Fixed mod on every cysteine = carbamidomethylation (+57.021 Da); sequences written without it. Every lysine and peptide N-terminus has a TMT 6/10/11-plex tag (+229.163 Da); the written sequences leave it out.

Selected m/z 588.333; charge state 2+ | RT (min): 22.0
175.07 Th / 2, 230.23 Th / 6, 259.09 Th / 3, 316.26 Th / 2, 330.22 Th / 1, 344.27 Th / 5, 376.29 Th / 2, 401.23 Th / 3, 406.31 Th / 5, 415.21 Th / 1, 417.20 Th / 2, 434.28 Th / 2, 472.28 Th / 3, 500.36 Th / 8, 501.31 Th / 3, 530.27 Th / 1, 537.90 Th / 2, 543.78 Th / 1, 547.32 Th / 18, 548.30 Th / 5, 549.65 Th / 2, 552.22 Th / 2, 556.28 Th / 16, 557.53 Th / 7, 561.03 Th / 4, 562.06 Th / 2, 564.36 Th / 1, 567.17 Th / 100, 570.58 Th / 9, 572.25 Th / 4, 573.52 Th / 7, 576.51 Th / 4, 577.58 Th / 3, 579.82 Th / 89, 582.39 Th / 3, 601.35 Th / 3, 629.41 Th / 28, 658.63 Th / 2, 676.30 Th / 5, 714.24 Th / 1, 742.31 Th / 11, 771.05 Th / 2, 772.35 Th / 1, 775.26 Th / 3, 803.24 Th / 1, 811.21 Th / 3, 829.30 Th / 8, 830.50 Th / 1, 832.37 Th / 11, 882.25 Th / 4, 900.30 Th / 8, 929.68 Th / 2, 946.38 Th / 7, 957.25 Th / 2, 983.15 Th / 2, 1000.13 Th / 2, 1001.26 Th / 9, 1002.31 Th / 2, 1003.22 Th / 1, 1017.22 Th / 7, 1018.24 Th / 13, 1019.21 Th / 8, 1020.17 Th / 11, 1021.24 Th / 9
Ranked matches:
1) NGVELSATR, confident
PTMs: only the fixed ones
Backbone bonds with an ion: 8 of 8
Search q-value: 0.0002
Protein's organism: Homo sapiens
Order not fixed by the main ion series: none
Explained peaks:
y1: 175.07
y4: 434.28
y5: 547.32
y6: 676.30
y7: 775.26
y8: 832.37
b1: 344.27
b2: 401.23
b3: 500.36
b4: 629.41
b5: 742.31
b6: 829.30
b7: 900.30
b8: 1001.26
y2-NH3: 259.09
a1: 316.26
a3: 472.28
a4: 601.35
b3 M+1: 501.31
y5 M+1: 548.30
b8 M+1: 1002.31

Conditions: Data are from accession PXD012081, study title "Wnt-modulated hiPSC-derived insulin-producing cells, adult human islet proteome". Taxon: Homo sapiens. Sample details: run type: fraction series; material: hiPSC-derived pancreatic endocrine cells and adult pancreatic islets (mixed in TMT pool); extract: basic pH reversed-phase peptide fraction. Digestion of the proteins employed trypsin. Mass spectrometer Orbitrap Fusion, fragmentation CID. Fragment masses are of low resolution, good to about 0.5 m/z.